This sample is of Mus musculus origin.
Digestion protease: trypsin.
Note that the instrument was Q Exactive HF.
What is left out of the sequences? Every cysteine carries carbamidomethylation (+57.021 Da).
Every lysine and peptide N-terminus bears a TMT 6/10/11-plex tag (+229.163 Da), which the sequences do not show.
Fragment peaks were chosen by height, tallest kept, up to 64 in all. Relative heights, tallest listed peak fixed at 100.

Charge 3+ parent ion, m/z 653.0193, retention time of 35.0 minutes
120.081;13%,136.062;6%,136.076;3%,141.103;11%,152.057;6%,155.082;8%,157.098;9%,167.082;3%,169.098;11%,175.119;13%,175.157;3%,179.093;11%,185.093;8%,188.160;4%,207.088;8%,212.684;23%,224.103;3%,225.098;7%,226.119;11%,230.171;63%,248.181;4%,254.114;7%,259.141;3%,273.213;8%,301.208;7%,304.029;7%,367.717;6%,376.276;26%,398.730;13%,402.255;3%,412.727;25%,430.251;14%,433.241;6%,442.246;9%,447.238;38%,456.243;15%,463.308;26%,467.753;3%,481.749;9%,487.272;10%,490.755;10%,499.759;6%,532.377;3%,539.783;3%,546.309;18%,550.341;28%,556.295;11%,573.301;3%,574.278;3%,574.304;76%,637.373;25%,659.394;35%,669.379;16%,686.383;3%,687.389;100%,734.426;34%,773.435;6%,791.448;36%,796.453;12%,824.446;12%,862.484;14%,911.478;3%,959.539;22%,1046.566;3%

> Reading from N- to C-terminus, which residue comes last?
K (lysine).

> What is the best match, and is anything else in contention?
AEGSLHSSPAGPSSSK
Probability: 0.99
Next best: n/a

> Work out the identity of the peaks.
141.103 = internal-PA-CO, 155.082 = internal-GP, 157.098 = internal-SP-CO, 167.082 = internal-SP-H2O, 169.098 = internal-PA, 185.093 = internal-SP, 207.088 = internal-HS-H2O, 225.098 = internal-HS, 226.119 = internal-PAG, 230.171 = cleaved tag, 273.213 = a1, 301.208 = b1, 367.717 = y5^2+, 376.276 = y1, 402.255 = a2, 412.727 = b6^2+, 430.251 = b2, 447.238 = b7-H2O^2+, 456.243 = b7^2+, 463.308 = y2, 487.272 = b3, 490.755 = b8-H2O^2+, 499.759 = b8^2+, 546.309 = a4, 550.341 = y3, 556.295 = b4-H2O, 574.304 = b4, 637.373 = y4, 659.394 = a5, 669.379 = b5-H2O, 687.389 = b5, 734.426 = y5, 773.435 = y6-H2O, 791.448 = y6, 796.453 = a6, 824.446 = b6, 862.484 = y7, 911.478 = b7, 959.539 = y8, 1046.566 = y9

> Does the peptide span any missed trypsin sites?
None present.

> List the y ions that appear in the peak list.
y1, y2, y3, y4, y5, y6, y7, y8 and y9.

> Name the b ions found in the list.
b1, b2, b3, b4, b5, b6, b7 and b8.